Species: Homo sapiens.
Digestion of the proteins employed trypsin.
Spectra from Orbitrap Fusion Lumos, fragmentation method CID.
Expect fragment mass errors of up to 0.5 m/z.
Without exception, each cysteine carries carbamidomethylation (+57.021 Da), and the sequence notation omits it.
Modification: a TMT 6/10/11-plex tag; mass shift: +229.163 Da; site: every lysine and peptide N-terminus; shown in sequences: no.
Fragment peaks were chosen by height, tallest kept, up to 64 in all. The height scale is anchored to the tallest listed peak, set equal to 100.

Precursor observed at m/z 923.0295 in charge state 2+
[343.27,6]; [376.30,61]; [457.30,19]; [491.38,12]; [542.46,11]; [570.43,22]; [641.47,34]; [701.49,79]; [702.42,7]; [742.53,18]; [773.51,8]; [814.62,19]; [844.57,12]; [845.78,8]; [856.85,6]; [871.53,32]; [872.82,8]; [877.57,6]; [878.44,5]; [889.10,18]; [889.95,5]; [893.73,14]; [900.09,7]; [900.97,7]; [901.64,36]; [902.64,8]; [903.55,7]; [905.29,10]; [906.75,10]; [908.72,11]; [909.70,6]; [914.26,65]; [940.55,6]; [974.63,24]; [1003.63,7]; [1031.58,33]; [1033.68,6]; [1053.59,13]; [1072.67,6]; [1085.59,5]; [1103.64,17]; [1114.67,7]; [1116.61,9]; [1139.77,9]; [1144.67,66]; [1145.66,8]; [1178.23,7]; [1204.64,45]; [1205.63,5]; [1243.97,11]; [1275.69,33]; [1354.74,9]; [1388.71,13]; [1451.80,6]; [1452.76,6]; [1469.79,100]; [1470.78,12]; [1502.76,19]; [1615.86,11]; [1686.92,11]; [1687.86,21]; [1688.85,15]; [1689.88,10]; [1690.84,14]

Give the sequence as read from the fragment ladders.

From precursor m/z 923.0295 and charge 2+, the neutral mass comes to 1844.044 Da.

y-ion ladder, read starting at the C-terminus, from H2O plus a proton (19.018):
y1 376.30: +357.28 = K(+229.16)
y2 491.38: +115.08 = D
y4 701.49: +210.11 = maybe L/I + P; order not shown
y5 814.62: +113.13 = L/I
y6 974.63: +160.01 = C(+57.02)
y7 1103.64: +129.01 = E
y8 1204.64: +101.00 = T
y9 1275.69: +71.05 = A
y10 1388.71: +113.02 = L/I
y11 1502.76: +114.05 = N
From the end of the y ladder to the whole peptide (MH+): 342.29 = L/I with the terminal +229.16

b series | from N-terminus | start H+ (1.007):
b1 343.27: +342.26 = L/I with the terminal +229.16
b2 457.30: +114.03 = N
b3 570.43: +113.13 = L/I
b4 641.47: +71.04 = A
b5 742.53: +101.06 = T
b6 871.53: +129.00 = E
b7 1031.58: +160.05 = C(+57.02)
b8 1144.67: +113.09 = L/I
b10 1354.74: +210.07 = maybe L/I + P; order not shown
b11 1469.79: +115.05 = D
From the end of the b ladder to the whole peptide (MH+, less water): 357.25 = K(+229.16)

These singly charged ions give only part of the sequence: LNLATECL(210.07 Da)DK. Leu and Ile weigh the same, so both are written L.

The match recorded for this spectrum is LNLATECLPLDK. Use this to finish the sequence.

Gap 210.07 -> PL (210.137)
Peptide mass: 1844.048 Da (calculated).

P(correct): 0.99
Peak labels: 1469.79 [b(11)]; 701.49 [y(4)]; 1144.67 [b(8)]; 914.26 [precursor-H2O++]; 376.30 [y(1)]; 1204.64 [y(8)]; 641.47 [b(4)]; 1031.58 [b(7)]; 1275.69 [y(9)]; 871.53 [b(6)]; 974.63 [y(6)]; 570.43 [b(3)]; 1502.76 [y(11)]; 814.62 [y(5)]; 457.30 [b(2)]; 742.53 [b(5)]; 1103.64 [y(7)]; 1388.71 [y(10)]; 491.38 [y(2)]; 1470.78 [b(11) 13C]; 542.46 [a(3)]; 1354.74 [b(10)]; 1145.66 [b(8) 13C]; 702.42 [y(4) 13C]; 1003.63 [a(7)]; 343.27 [b(1)]; 1451.80 [b(11)-H2O]; 1085.59 [y(7)-H2O]; 1205.63 [y(8) 13C]